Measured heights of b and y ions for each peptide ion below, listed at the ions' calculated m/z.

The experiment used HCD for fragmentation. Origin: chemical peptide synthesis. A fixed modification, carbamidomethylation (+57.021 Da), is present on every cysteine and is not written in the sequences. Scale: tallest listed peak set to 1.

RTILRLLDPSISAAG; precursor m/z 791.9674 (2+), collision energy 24
```
> <147.076, 0.01> "y2"
> <491.314, 1.00> "b8++"
> <602.314, 0.94> "y7"
> <639.898, 0.02> "b11++"
> <683.414, 0.02> "b12++"
> <718.933, 0.03> "b13++"
> <754.451, 0.07> "b14++"
> <981.620, 0.77> "b8"
> <1099.611, 0.01> "y11"
> <1426.826, 0.02> "y14"
```

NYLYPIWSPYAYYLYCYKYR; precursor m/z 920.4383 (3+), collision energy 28
```
> <175.119, 0.03> "y1"
> <278.114, 0.50> "b2"
> <338.182, 0.03> "y2"
> <391.198, 1.00> "b3"
> <533.263, 0.01> "y7++"
> <554.261, 0.08> "b4"
> <629.341, 0.02> "y4"
> <651.314, 0.01> "b5"
> <696.326, 0.01> "y9++"
> <764.398, 0.01> "b6"
> <789.371, 0.06> "y5"
> <813.376, 0.01> "y11++"
> <861.903, 0.21> "y12++"
> <905.419, 0.17> "y13++"
> <950.477, 0.01> "b7"
> <952.435, 0.10> "y6"
> <998.459, 0.30> "y14++"
> <1055.001, 0.04> "y15++"
> <1065.519, 0.07> "y7"
> <1103.527, 0.80> "y16++"
> <1185.059, 0.26> "y17++"
> <1228.582, 0.10> "y8"
> <1241.601, 0.06> "y18++"
> <1391.645, 0.06> "y9"
> <1462.682, 0.03> "y10"
> <1625.746, 0.01> "y11"
> <1722.798, 0.09> "y12"
> <1809.830, 0.03> "y13"
> <1995.910, 0.01> "y14"
```

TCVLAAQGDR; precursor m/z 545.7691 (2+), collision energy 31
```
> <175.119, 0.12> "y1"
> <262.086, 0.73> "b2"
> <290.146, 0.01> "y2"
> <347.167, 0.07> "y3"
> <361.154, 0.33> "b3"
> <474.238, 0.04> "b4"
> <475.226, 0.11> "y4"
> <495.245, 0.02> "y9++"
> <545.275, 0.03> "b5"
> <546.263, 0.43> "y5"
> <616.312, 0.01> "b6"
> <617.300, 0.71> "y6"
> <730.384, 1.00> "y7"
> <829.453, 0.85> "y8"
> <989.483, 0.02> "y9"
```

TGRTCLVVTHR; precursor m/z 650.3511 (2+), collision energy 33
```
> <159.076, 0.06> "b2"
> <175.119, 1.00> "y1"
> <312.178, 0.10> "y2"
> <315.178, 0.15> "b3"
> <413.226, 0.17> "y3"
> <416.225, 0.04> "b4"
> <512.294, 0.17> "y4"
> <563.295, 0.09> "b10++"
> <599.827, 0.03> "y10++"
> <611.362, 0.20> "y5"
> <689.340, 0.03> "b6"
> <724.446, 0.13> "y6"
> <788.408, 0.10> "b7"
> <884.477, 0.18> "y7"
> <887.477, 0.14> "b8"
> <985.525, 0.32> "y8"
> <988.524, 0.17> "b9"
> <1125.583, 0.42> "b10"
```

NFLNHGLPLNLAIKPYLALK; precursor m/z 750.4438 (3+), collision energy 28
```
> <147.113, 0.69> "y1"
> <260.197, 0.37> "y2"
> <262.119, 0.49> "b2"
> <331.234, 0.14> "y3"
> <352.721, 0.04> "y6++"
> <375.203, 0.41> "b3"
> <416.768, 0.16> "y7++"
> <447.235, 0.08> "b8++"
> <473.310, 0.14> "y8++"
> <489.246, 0.12> "b4"
> <503.777, 0.07> "b9++"
> <508.829, 0.24> "y9++"
> <560.799, 0.48> "b10++"
> <565.371, 0.11> "y10++"
> <617.341, 0.48> "b11++"
> <622.392, 0.19> "y11++"
> <626.305, 0.18> "b5"
> <652.859, 0.28> "b12++"
> <683.326, 0.07> "b6"
> <704.434, 1.00> "y6"
> <727.461, 0.55> "y13++"
> <784.003, 0.15> "y14++"
> <796.410, 0.68> "b7"
> <812.513, 0.59> "y15++"
> <832.529, 0.50> "y7"
> <881.043, 0.46> "y16++"
> <903.507, 0.08> "b16++"
> <938.064, 0.38> "y17++"
> <945.613, 0.42> "y8"
> <995.567, 0.30> "b18++"
> <1006.547, 0.17> "b9"
> <1016.650, 0.37> "y9"
> <1052.109, 0.10> "b19++"
> <1120.590, 0.23> "b10"
> <1233.674, 0.08> "b11"
> <1304.711, 0.18> "b12"
> <1417.795, 0.24> "b13"
```

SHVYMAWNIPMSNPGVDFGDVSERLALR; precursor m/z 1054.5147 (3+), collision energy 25
```
> <175.119, 0.08> "y1"
> <225.098, 0.52> "b2"
> <288.203, 0.03> "y2"
> <324.167, 0.59> "b3"
> <345.157, 0.03> "b6++"
> <472.288, 0.09> "y8++"
> <487.230, 0.19> "b4"
> <618.270, 0.17> "b5"
> <631.846, 0.11> "y11++"
> <689.308, 0.27> "b6"
> <815.931, 0.09> "y15++"
> <872.952, 0.04> "y16++"
> <875.387, 0.12> "b7"
> <916.469, 0.04> "y17++"
> <943.568, 0.07> "y8"
> <989.430, 0.14> "b8"
> <1030.515, 1.00> "y19++"
> <1087.057, 0.16> "y20++"
> <1102.514, 0.30> "b9"
> <1144.079, 0.37> "y21++"
> <1237.118, 0.38> "y22++"
> <1262.685, 0.10> "y11"
> <1272.637, 0.35> "y23++"
> <1338.157, 0.17> "y24++"
> <1419.689, 0.45> "y25++"
> <1469.223, 0.20> "y26++"
```

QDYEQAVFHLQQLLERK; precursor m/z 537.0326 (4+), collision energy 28
```
> <147.113, 0.02> "y1"
> <152.111, 0.07> "y2++"
> <216.632, 0.01> "y3++"
> <244.093, 0.12> "b2"
> <273.174, 0.07> "y4++"
> <303.214, 0.07> "y2"
> <329.716, 0.04> "y5++"
> <388.900, 0.08> "y9+++"
> <393.745, 0.03> "y6++"
> <407.156, 0.04> "b3"
> <432.257, 0.28> "y3"
> <437.923, 0.19> "y10+++"
> <457.775, 0.04> "y7++"
> <470.945, 0.18> "y11+++"
> <494.624, 0.46> "y12+++"
> <514.317, 0.15> "y8++"
> <536.199, 0.10> "b4"
> <537.311, 0.32> "y13+++"
> <545.341, 0.60> "y4"
> <559.749, 0.01> "b9++"
> <580.325, 0.09> "y14+++"
> <582.846, 0.42> "y9++"
> <616.291, 0.01> "b10++"
> <634.679, 0.15> "y15+++"
> <656.380, 1.00> "y10++"
> <658.425, 0.18> "y5"
> <664.257, 0.06> "b5"
> <667.006, 0.02> "b16+++"
> <673.022, 0.04> "y16+++"
> <680.320, 0.08> "b11++"
> <705.914, 0.50> "y11++"
> <741.433, 0.55> "y12++"
> <744.349, 0.05> "b12++"
> <786.483, 0.09> "y6"
> <805.462, 0.21> "y13++"
> <869.984, 0.11> "y14++"
> <914.542, 0.07> "y7"
> <1027.626, 0.05> "y8"
> <1164.685, 0.01> "y9"
```

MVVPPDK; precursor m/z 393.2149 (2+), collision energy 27
```
> <147.113, 0.03> "y1"
> <228.626, 0.04> "y4++"
> <231.116, 0.44> "b2"
> <262.140, 0.02> "y2"
> <278.160, 0.02> "y5++"
> <330.185, 0.03> "b3"
> <359.193, 0.16> "y3"
> <456.245, 1.00> "y4"
> <555.314, 0.44> "y5"
> <654.382, 0.11> "y6"
```

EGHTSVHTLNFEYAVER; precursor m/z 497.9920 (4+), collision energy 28
```
> <175.119, 0.17> "y1"
> <187.071, 0.01> "b2"
> <202.119, 0.04> "y3++"
> <237.637, 0.06> "y4++"
> <304.162, 0.27> "y2"
> <319.169, 0.10> "y5++"
> <324.130, 0.07> "b3"
> <374.672, 0.03> "b7++"
> <403.230, 0.65> "y3"
> <425.196, 0.11> "b8++"
> <460.230, 0.01> "y11+++"
> <474.267, 0.90> "y4"
> <481.738, 0.08> "b9++"
> <538.760, 0.89> "b10++"
> <611.278, 0.01> "b6"
> <612.294, 0.53> "b11++"
> <621.312, 0.01> "y10++"
> <637.330, 1.00> "y5"
> <676.815, 0.53> "b12++"
> <748.337, 0.07> "b7"
> <758.347, 0.06> "b13++"
> <766.373, 0.05> "y6"
> <849.385, 0.03> "b8"
> <962.469, 0.04> "b9"
> <1076.512, 0.05> "b10"
> <1352.623, 0.01> "b12"
```

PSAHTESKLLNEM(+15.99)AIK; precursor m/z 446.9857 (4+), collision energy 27
```
> <147.113, 0.69> "y1"
> <197.098, 0.21> "b4++"
> <247.622, 0.11> "b5++"
> <260.197, 0.11> "y2"
> <331.234, 0.10> "y3"
> <355.529, 0.15> "b10+++"
> <361.181, 0.10> "y6++"
> <393.188, 0.21> "b4"
> <431.236, 1.00> "y11+++"
> <436.558, 0.11> "b12+++"
> <476.248, 0.12> "b9++"
> <478.269, 0.12> "y4"
> <485.570, 0.16> "b13+++"
> <509.249, 0.12> "b14+++"
> <510.605, 0.29> "y13+++"
> <534.284, 0.18> "y14+++"
> <563.294, 0.89> "y15+++"
> <581.829, 0.25> "y10++"
> <607.312, 0.20> "y5"
> <646.350, 0.28> "y11++"
> <696.874, 0.21> "y12++"
> <721.355, 0.21> "y6"
> <763.369, 0.20> "b14++"
```

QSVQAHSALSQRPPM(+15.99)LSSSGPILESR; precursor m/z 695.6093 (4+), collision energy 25
```
> <175.119, 0.06> "y1"
> <216.098, 0.69> "b2"
> <252.642, 0.03> "y4++"
> <262.151, 0.17> "y2"
> <315.166, 0.06> "b3"
> <326.164, 0.05> "b6++"
> <357.711, 0.79> "y6++"
> <369.680, 0.04> "b7++"
> <386.222, 0.27> "y7++"
> <391.194, 0.32> "y3"
> <405.199, 0.04> "b8++"
> <429.738, 0.07> "y8++"
> <461.741, 0.04> "b9++"
> <464.244, 0.04> "b13+++"
> <473.254, 0.07> "y9++"
> <504.278, 0.48> "y4"
> <545.607, 0.12> "b15+++"
> <569.286, 0.05> "b11++"
> <583.302, 0.14> "b16+++"
> <612.312, 0.09> "b17+++"
> <617.362, 0.15> "y5"
> <641.323, 0.03> "b18+++"
> <647.337, 0.11> "b12++"
> <670.334, 0.05> "b19+++"
> <695.356, 0.39> "y13++"
> <710.372, 0.04> "y20+++"
> <714.414, 0.62> "y6"
> <738.353, 0.05> "b7"
> <743.882, 0.06> "y14++"
> <744.389, 0.06> "b14++"
> <771.436, 0.38> "y7"
> <809.390, 0.20> "b8"
> <817.907, 0.16> "b15++"
> <821.933, 0.06> "y15++"
> <822.424, 0.17> "y23+++"
> <855.446, 1.00> "y24+++"
> <858.468, 0.29> "y8"
> <874.449, 0.15> "b16++"
> <884.457, 0.10> "y25+++"
> <885.962, 0.09> "y16++"
> <917.965, 0.09> "b17++"
> <922.474, 0.07> "b9"
> <929.478, 0.17> "y17++"
> <945.500, 0.28> "y9"
> <986.020, 0.08> "y18++"
> <1004.997, 0.07> "b19++"
> <1021.539, 0.08> "y19++"
> <1032.532, 0.06> "y10"
> <1033.508, 0.21> "b20++"
> <1065.055, 0.08> "y20++"
```

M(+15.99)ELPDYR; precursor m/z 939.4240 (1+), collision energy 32
```
> <175.119, 0.10> "y1"
> <338.182, 1.00> "y2"
> <550.262, 0.07> "y4"
> <663.346, 0.32> "y5"
```